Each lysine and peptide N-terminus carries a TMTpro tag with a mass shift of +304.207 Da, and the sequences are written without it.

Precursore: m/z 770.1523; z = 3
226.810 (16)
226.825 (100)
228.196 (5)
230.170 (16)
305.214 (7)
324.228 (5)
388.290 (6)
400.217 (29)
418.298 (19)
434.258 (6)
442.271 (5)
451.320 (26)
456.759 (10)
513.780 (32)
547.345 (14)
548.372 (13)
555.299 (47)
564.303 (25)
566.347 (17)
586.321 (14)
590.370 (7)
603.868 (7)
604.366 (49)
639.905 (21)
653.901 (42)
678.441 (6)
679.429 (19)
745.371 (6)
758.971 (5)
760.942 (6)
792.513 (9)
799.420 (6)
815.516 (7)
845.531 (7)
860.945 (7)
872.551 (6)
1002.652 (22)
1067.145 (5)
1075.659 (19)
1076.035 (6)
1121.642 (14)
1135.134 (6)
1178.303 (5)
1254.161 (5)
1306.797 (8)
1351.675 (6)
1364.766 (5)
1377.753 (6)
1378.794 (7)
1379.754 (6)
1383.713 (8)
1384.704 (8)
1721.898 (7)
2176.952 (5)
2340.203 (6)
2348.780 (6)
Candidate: GKLGENVPLLIDK
Estimated confidence: 99%
Mods: only the fixed ones | Calculated monoisotopic mass: 2307.4348 Da | Precursor mass error: +0.1 ppm | Backbone bonds with an ion: 7 of 12 | Order taken from the database: G1-E5, P8-L9
Fragment assignments: {"cleaved tag": 305.214, "int. PLL": 324.228, "y1": 451.320, "b5^2+": 547.345, "y2": 566.347, "b6^2+": 604.366, "b7^2+": 653.901, "y3": 679.429, "b9^2+": 758.971, "y4": 792.513, "b10^2+": 815.516, "y6": 1002.652, "b7": 1306.797}

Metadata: Proteolytic enzyme: trypsin. Analysis was carried out on Orbitrap Fusion Lumos.